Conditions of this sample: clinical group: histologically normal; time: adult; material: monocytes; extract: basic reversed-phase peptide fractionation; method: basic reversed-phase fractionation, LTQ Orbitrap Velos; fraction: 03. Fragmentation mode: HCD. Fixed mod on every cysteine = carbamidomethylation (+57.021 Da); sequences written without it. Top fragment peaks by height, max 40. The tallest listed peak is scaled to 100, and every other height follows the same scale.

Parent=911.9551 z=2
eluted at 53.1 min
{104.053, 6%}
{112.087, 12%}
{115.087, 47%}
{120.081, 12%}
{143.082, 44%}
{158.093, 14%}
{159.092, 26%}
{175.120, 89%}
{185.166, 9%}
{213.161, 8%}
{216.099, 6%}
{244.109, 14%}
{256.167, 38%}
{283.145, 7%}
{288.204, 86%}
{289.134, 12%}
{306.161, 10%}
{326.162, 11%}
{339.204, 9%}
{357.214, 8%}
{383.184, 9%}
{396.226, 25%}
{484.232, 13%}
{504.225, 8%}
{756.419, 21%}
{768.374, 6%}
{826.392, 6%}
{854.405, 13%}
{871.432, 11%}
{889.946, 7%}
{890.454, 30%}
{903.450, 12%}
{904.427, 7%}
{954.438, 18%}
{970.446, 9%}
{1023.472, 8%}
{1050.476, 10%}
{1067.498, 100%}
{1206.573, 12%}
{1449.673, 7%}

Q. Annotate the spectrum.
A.
* 1067.50 = y10
* 175.12 = y1
* 115.09 = a1
* 143.08 = b1
* 256.17 = b2
* 159.09 = imm. W
* 396.23 = b4-18
* 756.42 = b6
* 244.11 = int GW
* 158.09 = y1-17
* 289.13 = y2-17
* 903.45 = parent-17^2+
* 1206.57 = y11-17
* 120.08 = imm. F
* 112.09 = imm. R-17
* 306.16 = y2
* 1050.48 = y10-17
* 339.20 = b3-18
* 970.45 = y9
* 357.21 = b3
* 504.23 = y4-17
* 1449.67 = y13-17
* 826.39 = y7
* 104.05 = imm. M
* 216.10 = int TN

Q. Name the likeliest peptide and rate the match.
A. (+43.01)-VLTGWRPGSGFTNTMR
Match probability: 99%
Close rivals: none close

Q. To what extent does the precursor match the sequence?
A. Calculation gives m/z 911.9545, hence an error of +0.7 ppm.

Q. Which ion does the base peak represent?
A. The peak at m/z 1067.498 is assigned to y10, which represents the last 10 residues (PGSGFTNTMR), charge 1+.

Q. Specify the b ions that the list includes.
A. b1, b2, b3 and b6.